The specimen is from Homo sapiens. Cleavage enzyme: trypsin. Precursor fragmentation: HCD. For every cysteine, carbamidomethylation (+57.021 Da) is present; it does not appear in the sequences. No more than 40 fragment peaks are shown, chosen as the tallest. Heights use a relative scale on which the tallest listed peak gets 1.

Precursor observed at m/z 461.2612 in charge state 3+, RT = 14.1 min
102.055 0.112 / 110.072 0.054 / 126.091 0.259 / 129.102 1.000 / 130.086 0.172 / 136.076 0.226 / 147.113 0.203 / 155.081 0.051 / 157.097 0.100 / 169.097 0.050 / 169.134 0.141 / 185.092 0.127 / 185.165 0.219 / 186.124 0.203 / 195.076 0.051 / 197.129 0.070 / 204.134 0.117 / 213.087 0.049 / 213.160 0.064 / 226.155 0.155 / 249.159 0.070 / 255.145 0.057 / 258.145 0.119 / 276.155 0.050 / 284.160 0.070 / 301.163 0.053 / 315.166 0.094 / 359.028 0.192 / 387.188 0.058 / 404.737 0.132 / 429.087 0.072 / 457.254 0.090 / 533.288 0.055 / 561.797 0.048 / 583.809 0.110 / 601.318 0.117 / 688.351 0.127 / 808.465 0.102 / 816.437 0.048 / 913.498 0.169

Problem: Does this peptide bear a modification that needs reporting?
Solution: No.

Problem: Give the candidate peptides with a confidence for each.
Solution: GKSPVPKSPVEEK
Chance of being right: 99%

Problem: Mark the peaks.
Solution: 102.06 = E immonium | 129.10 = y1-H2O+ | 130.09 = y1-NH3+ | 147.11 = y1+ | 169.10 = b2-NH3+ | 186.12 = b2+ | 255.15 = b3-H2O+ | 258.15 = y2-H2O+ | 276.16 = y2+ | 284.16 = int. SPV | 301.16 = y5++ | 387.19 = y3-H2O+ | 457.25 = y8++ | 601.32 = y5+ | 688.35 = y6+ | 913.50 = y8+

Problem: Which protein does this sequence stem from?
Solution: Neurofilament medium polypeptide (NEFM, P07197), residues 626 to 638.

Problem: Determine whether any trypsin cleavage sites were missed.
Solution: No cut occurred after K2 and K7, so the count is 2.